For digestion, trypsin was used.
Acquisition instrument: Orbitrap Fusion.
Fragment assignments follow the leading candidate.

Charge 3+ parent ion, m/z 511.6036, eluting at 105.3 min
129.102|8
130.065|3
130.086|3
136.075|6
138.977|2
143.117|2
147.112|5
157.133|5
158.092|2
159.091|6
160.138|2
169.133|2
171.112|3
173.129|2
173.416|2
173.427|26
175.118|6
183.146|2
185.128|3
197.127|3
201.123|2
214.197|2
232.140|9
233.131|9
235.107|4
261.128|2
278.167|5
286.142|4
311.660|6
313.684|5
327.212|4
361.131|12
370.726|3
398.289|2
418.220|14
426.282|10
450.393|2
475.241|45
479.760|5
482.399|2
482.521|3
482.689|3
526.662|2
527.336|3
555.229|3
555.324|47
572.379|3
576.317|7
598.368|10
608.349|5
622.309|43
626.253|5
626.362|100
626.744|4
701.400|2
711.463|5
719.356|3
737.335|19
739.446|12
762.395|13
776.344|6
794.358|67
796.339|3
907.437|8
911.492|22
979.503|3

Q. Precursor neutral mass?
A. The neutral mass is 1531.789 Da, from (m/z − 1.00728) × 3.

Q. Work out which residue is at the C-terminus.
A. R = arginine.

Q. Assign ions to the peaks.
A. y1 at 175.118 | y2 at 232.140 | y3 at 418.220 | y4 at 475.241 | y5 at 622.309 | y5^2 at 311.660 | y6 at 737.335 | y7 at 794.358 | y8 at 907.437 | b3 at 327.212 | b4 at 426.282 | b5 at 555.324 | b5^2 at 278.167 | b6 at 626.362 | b6^2 at 313.684 | b7 at 739.446 | b9 at 911.492 | y1-NH3 at 158.092 | y7-H2O at 776.344 | b6-H2O at 608.349 | a4 at 398.289 | a6 at 598.368 | int VA-CO at 143.117 | int AL-CO at 157.133 | int VA at 171.112 | int AL at 185.128 | int LGD at 286.142 | imm(W) at 159.091

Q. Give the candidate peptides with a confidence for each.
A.
- RVAVEALGDFGWGR	confident

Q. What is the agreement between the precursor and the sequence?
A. Against the calculated m/z of 511.6038, the error is -0.4 ppm.

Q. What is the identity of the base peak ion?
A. What appears at m/z 626.362 is b6, namely the first 6 residues (RVAVEA), charge 1+.

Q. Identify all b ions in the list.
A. b3, b4, b5, b6, b7 and b9.

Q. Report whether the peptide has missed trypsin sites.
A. missed=1; after R1.